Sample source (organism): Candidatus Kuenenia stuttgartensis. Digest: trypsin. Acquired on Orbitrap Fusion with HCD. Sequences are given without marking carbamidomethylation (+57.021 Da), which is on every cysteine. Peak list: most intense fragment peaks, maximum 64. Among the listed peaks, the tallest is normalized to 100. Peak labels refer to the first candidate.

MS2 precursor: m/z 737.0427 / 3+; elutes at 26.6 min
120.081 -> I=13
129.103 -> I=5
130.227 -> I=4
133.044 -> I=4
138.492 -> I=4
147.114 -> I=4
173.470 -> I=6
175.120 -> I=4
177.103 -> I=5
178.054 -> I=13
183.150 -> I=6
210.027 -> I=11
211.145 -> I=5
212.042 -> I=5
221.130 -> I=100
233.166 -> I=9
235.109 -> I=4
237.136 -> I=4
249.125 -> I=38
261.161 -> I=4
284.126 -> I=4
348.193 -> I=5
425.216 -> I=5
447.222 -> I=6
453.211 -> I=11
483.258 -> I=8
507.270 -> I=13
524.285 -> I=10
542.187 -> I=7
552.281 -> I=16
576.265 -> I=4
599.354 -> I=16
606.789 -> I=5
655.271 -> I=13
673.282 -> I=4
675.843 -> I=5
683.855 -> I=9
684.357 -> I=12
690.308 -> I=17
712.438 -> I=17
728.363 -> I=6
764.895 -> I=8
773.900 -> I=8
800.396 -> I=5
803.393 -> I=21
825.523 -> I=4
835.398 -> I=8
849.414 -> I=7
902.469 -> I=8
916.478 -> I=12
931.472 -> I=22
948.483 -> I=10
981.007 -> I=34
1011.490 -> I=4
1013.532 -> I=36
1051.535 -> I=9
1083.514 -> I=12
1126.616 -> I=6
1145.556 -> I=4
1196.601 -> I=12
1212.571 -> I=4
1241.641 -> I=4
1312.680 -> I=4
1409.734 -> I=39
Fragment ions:
147.11  y(1) +K
447.22  y(4) +NGE
576.27  y(5) +E
690.31  y(6) +N
803.39  y(7) +I
916.48  y(8) +L
1013.53  y(9) +P
507.27  y(9)^2
1126.62  y(10) +I
1241.64  y(11) +D
1312.68  y(12) +A
1409.73  y(13) +P
773.90  y(14)^2 +H
931.47  y(17)^2 +SEV
981.01  y(18)^2 +V
249.13  b(2) +TF
348.19  b(3) +V
800.40  b(7)
1083.51  b(10) +PAD
1196.60  b(11) +I
129.10  y(1)-18
673.28  y(6)-17
764.90  y(14)-18^2
221.13  a(2)
183.15  internal IP-28
211.15  internal IP
237.14  internal VH
284.13  internal PAD
453.21  internal SEVH
120.08  F immonium
Possible peptides:
- TFVSEVHPADIPLINENGEK (prob. 99%)
Modified residues: none
Monoisotopic mass: 2208.1063 Da
Error: +0.0 ppm
Explained intensity: 64%
Backbone bonds with an ion: 14 of 19
Order not shown by the fragments: T1-F2, S4-V6, N17-E19